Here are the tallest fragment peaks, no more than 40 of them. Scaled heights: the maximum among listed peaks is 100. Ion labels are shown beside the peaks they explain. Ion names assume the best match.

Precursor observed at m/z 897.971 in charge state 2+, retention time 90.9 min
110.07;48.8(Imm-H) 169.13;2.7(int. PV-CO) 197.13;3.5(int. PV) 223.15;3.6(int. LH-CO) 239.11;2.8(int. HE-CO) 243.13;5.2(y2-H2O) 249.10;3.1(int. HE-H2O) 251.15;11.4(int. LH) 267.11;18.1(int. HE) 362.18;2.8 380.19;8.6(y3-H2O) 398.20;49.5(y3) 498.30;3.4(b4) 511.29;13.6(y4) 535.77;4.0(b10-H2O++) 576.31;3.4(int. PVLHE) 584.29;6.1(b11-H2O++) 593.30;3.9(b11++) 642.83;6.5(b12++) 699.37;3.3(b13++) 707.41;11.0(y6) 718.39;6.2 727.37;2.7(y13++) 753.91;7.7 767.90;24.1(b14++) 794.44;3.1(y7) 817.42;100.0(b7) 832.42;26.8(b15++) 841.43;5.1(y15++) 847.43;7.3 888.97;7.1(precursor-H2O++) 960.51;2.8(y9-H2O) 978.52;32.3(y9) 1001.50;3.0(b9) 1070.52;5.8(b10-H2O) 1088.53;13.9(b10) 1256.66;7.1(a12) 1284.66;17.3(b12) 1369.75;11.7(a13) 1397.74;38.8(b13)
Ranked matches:
1) ILDRGFDPSSPVLHEL (confidence 0.99)
Calculated mass: 1793.9312 Da
Intensity explained: 96%
Backbone bonds with an ion: 11 of 15
Species: Homo sapiens
Precursor neutral mass: 1793.927 Da
Stretches of unproven order: L2-D3, G5-D7, P8-S9

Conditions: The specimen is from Homo sapiens. Proteins were digested with chymotrypsin. Spectra were recorded on Q Exactive Plus using HCD fragmentation.